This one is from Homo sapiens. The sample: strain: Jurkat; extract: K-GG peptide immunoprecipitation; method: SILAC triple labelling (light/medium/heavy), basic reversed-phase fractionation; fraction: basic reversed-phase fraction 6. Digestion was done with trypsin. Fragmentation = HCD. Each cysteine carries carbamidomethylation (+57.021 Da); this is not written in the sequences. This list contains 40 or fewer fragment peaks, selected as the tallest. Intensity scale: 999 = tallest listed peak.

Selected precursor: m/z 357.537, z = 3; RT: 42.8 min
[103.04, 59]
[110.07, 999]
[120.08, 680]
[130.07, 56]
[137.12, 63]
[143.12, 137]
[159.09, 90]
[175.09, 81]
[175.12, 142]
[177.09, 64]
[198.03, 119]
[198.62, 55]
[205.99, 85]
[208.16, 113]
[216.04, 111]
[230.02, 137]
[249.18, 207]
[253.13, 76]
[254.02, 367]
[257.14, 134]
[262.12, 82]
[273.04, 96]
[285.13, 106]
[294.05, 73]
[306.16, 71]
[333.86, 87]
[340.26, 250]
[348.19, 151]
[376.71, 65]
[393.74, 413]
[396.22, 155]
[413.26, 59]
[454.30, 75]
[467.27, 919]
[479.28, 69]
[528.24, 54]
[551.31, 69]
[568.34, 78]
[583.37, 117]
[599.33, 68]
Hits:
1) HFWGLRVR - high
Modifications: none
Elemental formula: C51H75N17O9
Explained intensity: 54%
Backbone bonds with an ion: 4 of 7
Species: Homo sapiens
Order not fixed by the main ion series: W3-G4, L5-V7
Peak assignments: {"110.07": "imm H", "120.08": "imm F", "159.09": "imm W", "175.12": "y1", "257.14": "a2", "285.13": "b2", "393.74": "y6++", "413.26": "y3-NH3", "467.27": "y7++", "528.24": "b4", "583.37": "y5-NH3"}